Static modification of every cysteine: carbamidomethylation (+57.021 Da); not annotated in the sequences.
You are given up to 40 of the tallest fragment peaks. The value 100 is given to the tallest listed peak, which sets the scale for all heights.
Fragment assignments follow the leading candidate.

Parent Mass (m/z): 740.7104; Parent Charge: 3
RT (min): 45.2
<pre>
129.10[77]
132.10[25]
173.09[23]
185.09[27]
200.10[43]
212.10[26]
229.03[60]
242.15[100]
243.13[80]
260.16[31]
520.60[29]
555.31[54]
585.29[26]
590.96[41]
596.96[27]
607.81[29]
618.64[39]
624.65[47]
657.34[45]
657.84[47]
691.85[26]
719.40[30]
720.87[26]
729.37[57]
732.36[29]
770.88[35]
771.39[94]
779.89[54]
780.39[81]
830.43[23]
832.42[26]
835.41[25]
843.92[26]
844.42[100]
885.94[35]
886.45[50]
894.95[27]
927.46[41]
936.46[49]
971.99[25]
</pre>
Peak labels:
242.15	y2-H2O
844.42	b15^2 13C
771.39	b14-NH3^2
780.39	b14^2 13C
243.13	y2-NH3
729.37	b13^2
779.89	b14^2
936.46	b17-NH3^2
657.84	b11^2 13C
657.34	b11^2
770.88	b14-H2O^2
260.16	y2
719.40	b6
607.81	b10^2
843.92	b15^2
691.85	b12-H2O^2
835.41	b15-NH3^2
132.10	y1
Possible identities:
1. KPGLWHHQTEVSGTQTTAQL picked at isotope +1 85%
Chemical formula: C97H151N29O31 | Calculated monoisotopic mass: 2218.1131 Da | Explained intensity: 54% | Taxon: Homo sapiens | Measured neutral mass: 2219.109 Da (M+1 peak) | Residues the ladder does not order: K1-H6, H7-E10, S12-G13, T16-A18

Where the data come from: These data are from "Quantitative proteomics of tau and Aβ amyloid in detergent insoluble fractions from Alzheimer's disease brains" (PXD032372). The sample is from Homo sapiens. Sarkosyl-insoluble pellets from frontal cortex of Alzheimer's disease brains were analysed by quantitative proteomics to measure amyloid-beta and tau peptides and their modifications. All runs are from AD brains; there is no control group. Sample details: material: frontal cortex; clinical group: Alzheimer's disease. Digestion was done with Lys-N. Fragmentation was carried out by HCD, with Orbitrap Eclipse as the instrument.